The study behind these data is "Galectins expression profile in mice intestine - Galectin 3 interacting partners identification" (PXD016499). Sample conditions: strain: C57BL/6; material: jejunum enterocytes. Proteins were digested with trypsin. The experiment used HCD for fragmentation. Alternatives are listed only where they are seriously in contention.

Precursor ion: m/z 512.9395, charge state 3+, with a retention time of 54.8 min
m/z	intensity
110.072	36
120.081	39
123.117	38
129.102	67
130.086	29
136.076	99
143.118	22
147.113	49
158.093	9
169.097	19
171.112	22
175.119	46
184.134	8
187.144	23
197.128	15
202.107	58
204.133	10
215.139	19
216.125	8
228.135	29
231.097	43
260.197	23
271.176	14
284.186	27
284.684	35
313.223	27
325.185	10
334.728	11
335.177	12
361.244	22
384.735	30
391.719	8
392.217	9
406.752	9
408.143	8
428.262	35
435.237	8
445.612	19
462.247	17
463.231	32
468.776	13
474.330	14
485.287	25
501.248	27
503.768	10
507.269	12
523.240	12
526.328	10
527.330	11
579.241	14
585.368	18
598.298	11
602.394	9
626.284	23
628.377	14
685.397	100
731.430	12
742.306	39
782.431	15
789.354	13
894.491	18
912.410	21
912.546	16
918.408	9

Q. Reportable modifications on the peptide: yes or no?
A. No reportable modification.

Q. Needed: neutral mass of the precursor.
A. Applying (m/z − 1.00728) × 3 yields 1535.797 Da.

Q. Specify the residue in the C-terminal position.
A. K, that is, lysine.

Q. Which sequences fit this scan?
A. QTIHYYEQITLK
Est. probability: 99%

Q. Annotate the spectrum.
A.
110.072 Imm-H
129.102 y1-H2O+
130.086 y1-NH3+
136.076 Imm-Y
147.113 y1+
260.197 y2+
325.185 b3-H2O+
361.244 y3+
462.247 b4-H2O+
463.231 b4-NH3+
474.330 y4+
507.269 p-NH3+++
523.240 b8-H2O++
585.368 y5-NH3+
602.394 y5+
626.284 b5-NH3+
731.430 y6+
789.354 b6-NH3+
894.491 y7+
918.408 b7-NH3+

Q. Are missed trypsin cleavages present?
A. Zero.

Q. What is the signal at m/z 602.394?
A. The ion observed at m/z 602.394 is y5+. It represents the last 5 residues (QITLK), charge 1+.

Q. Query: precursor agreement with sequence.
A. The theoretical m/z is 512.9401, which gives an error of -1.1 ppm.